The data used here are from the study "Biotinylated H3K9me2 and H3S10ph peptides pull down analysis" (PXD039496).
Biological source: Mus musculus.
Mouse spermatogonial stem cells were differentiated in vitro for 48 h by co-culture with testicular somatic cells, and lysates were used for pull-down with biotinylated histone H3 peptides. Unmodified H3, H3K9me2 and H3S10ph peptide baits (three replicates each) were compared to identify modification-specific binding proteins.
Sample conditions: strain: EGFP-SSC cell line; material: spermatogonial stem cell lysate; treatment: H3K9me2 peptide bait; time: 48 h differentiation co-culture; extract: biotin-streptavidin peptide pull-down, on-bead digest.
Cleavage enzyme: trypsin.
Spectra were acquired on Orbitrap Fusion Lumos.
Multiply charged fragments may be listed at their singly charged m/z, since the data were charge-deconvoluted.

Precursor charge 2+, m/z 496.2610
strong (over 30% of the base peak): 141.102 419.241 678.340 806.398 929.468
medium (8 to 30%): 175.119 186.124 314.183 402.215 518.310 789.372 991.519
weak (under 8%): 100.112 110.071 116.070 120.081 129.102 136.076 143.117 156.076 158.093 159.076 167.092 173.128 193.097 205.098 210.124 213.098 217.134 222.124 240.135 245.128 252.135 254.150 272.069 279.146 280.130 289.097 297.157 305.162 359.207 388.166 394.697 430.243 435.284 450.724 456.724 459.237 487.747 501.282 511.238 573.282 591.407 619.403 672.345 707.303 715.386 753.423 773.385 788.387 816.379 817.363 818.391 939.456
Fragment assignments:
120.081  imm(F)
158.093  y1-NH3+
175.119  y1+
186.124  b1+
217.134  int. PF-CO
245.128  int. PF
289.097  int. QC[Carbamidomethyl]
297.157  b2-NH3+
305.162  y2-NH3+
314.183  b2+
388.166  int. QC[Carbamidomethyl]V
402.215  y3-NH3+
419.241  y3+
487.747  precursor-NH3++
501.282  y4-NH3+
518.310  y4+
573.282  b4+
678.340  y5+
789.372  y6-NH3+
806.398  y6+
991.519  precursor+
Possible sequences:
#1 [Carbamidomethyl]-KQC[Carbamidomethyl]VPFR: 85%
#2 another sequence or form: 15%
PTMs: carbamidomethylation on the N-terminus and carbamidomethylation on C3
Formula: C43H70N14O11S
Calculated mass: 990.5069 Da
Error: +0.5 ppm
Intensity explained: 64%
Backbone bonds with an ion: 5 of 6
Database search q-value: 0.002